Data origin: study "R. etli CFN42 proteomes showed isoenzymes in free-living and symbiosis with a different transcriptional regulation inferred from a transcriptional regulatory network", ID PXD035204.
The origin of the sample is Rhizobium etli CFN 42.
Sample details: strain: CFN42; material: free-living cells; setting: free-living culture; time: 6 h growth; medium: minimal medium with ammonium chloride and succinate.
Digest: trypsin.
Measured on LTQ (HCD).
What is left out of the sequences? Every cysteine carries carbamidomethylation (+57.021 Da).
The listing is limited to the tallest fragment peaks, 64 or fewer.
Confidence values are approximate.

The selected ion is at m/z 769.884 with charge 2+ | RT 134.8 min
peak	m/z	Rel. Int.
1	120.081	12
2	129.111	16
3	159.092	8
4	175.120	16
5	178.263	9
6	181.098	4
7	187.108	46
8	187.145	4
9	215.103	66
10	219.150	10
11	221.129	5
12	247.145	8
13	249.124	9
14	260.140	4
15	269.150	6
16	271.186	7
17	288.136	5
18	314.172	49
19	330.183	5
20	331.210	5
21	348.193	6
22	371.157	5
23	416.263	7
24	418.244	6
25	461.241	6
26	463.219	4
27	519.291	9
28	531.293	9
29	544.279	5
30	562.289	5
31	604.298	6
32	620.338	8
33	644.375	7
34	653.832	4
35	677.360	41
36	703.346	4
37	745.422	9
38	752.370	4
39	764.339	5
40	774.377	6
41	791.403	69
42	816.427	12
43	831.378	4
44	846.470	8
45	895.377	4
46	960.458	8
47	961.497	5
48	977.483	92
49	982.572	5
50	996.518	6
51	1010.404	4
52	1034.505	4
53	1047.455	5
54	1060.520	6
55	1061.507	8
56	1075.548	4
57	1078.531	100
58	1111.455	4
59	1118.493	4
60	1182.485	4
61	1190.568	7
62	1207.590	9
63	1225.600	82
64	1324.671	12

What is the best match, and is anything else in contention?
DVVFTWNGTTSGVR
Match probability: 0.99
Alternatives: nothing close

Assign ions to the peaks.
  175.120 y1
  331.210 y3
  418.244 y4
  519.291 y5
  620.338 y6
  677.360 y7
  791.403 y8
  977.483 y9
  1078.531 y10
  1225.600 y11
  1324.671 y12
  215.103 b2
  314.172 b3
  461.241 b4
  562.289 b5
  774.377 y8-NH3
  960.458 y9-NH3
  1060.520 y10-H2O
  1061.507 y10-NH3
  1207.590 y11-H2O
  604.298 y11-H2O^2
  653.832 y12-H2O^2
  544.279 b5-H2O
  187.108 a2
  219.150 int(VF-CO)
  221.129 int(FT-CO)
  247.145 int(VF)
  249.124 int(FT)
  260.140 int(TW-CO)
  288.136 int(TW)
  330.183 int(VFT-H2O)
  348.193 int(VFT)
  120.081 F immonium
  159.092 W immonium

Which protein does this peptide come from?
phosphoserine transaminase (serC, Q2K4M5), residues 139 to 152.

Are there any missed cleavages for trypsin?
The peptide contains none.